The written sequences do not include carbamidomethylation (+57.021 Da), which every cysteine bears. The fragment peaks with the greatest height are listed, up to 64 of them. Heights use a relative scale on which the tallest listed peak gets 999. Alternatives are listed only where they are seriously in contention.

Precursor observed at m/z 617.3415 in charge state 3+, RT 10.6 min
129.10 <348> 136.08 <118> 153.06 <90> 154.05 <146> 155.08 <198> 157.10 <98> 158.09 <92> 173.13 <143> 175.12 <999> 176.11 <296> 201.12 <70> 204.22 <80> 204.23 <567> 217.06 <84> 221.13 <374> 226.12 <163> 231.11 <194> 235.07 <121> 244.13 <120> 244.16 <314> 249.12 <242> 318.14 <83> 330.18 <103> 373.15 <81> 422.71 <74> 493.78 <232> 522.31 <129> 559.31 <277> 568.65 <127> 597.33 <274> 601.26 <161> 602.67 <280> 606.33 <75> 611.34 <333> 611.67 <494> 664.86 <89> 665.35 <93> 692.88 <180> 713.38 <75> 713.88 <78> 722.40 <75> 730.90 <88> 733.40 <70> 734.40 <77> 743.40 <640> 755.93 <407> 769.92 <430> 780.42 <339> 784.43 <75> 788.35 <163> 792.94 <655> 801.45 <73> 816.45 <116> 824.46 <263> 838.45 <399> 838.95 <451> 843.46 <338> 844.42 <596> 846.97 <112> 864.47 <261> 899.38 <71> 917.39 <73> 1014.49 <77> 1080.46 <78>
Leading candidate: FTVTQRPRPSSAPLHR (90%)
PTMs: none | Elemental formula: C81H132N28O22 | Calculated monoisotopic mass: 1849.0071 Da | Precursor mass error: -2.4 ppm | Share of listed intensity explained: 54% | Cleavages seen: 7 of 15 | Organism: Mus musculus | Stretches of unproven order: F1-T2, V3-R6, P7-R8, P9-A12
Interpreted peaks: {"158.09": "y1-NH3", "173.13": "int. TV-CO", "175.12": "y1", "201.12": "int. TV", "221.13": "a2", "231.11": "b2-H2O", "249.12": "b2", "330.18": "b3-H2O", "493.78": "b8²⁺", "522.31": "y4", "559.31": "y10²⁺", "611.34": "precursor-H2O³⁺", "611.67": "precursor-NH3³⁺", "664.86": "b12²⁺", "665.35": "b12²⁺+i", "692.88": "y12-NH3²⁺", "713.38": "b13²⁺", "713.88": "b13²⁺+i", "733.40": "b6", "743.40": "y13-NH3²⁺", "769.92": "b14²⁺", "792.94": "y14-NH3²⁺", "801.45": "y14²⁺", "838.45": "b15²⁺", "838.95": "b15²⁺+i", "843.46": "y15-NH3²⁺", "864.47": "y8"}

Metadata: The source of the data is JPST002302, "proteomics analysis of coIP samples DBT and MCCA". The sample was sourced from Mus musculus. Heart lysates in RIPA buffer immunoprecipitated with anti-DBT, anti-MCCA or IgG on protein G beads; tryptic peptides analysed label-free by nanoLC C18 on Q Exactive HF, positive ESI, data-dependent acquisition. Conditions of this sample: genotype: wild type; treatment: anti-MCCA antibody pull-down. The proteins were cleaved with trypsin. MS2 fragmentation method: HCD.